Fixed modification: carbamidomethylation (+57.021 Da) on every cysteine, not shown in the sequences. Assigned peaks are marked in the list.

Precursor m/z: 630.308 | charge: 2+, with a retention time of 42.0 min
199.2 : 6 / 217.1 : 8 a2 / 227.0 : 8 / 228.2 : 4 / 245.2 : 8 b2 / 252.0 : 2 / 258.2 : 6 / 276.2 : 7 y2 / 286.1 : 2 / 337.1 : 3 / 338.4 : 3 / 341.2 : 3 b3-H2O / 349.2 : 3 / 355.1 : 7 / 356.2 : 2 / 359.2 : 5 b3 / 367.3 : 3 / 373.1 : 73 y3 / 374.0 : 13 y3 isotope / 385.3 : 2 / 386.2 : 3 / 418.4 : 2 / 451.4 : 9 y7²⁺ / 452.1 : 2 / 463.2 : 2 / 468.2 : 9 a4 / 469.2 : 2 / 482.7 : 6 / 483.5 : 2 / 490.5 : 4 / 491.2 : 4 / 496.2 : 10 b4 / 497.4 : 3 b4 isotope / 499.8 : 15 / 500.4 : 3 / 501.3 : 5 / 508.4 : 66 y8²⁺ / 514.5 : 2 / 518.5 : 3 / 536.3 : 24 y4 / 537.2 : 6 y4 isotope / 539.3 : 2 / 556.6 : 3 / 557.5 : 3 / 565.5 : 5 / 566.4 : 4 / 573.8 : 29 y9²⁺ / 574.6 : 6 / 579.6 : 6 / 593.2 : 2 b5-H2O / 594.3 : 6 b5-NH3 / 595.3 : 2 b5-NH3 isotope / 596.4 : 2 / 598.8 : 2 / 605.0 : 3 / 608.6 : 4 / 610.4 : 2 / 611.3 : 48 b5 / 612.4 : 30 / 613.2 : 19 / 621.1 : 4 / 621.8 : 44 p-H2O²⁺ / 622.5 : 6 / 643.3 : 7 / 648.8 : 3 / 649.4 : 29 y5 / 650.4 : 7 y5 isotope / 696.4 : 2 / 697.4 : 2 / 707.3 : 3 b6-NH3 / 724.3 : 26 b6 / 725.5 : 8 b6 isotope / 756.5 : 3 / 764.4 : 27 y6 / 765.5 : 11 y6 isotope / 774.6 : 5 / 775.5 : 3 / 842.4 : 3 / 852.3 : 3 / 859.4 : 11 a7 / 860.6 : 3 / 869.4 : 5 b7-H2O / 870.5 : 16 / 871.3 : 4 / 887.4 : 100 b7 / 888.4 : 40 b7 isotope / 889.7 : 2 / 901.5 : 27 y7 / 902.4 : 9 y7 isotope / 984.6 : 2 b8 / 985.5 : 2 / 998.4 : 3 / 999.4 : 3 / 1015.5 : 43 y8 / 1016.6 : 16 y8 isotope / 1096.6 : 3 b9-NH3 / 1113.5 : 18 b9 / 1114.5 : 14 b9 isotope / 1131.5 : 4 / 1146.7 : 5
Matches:
1. LMNHDLYPEK (99%)
Matched intensity: 73% | Cleavages seen: 9 of 9 | Protein: NADPH-dependent 7-cyano-7-deazaguanine reductase (queF, A0A7V9Z559) | Location: 97-106 | Order not fixed by the main ion series: none

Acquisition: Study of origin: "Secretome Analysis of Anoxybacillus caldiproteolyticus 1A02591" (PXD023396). The material is from Thermaerobacillus caldiproteolyticus. Recorded for this sample: strain: 1A02591; material: culture supernatant (secretome); medium: casein medium (0.3% casein, 0.2% yeast extract, artificial seawater, pH 7.5); time: 12 h growth at 55°C; extract: TCA/acetone precipitated proteins, trypsin digest; genome: JAEILW000000000. Peptides were generated by digestion with trypsin. Peptides were fragmented with CID and the spectra were recorded on LTQ Orbitrap Elite. The fragment scans are low resolution (about ±0.5 m/z).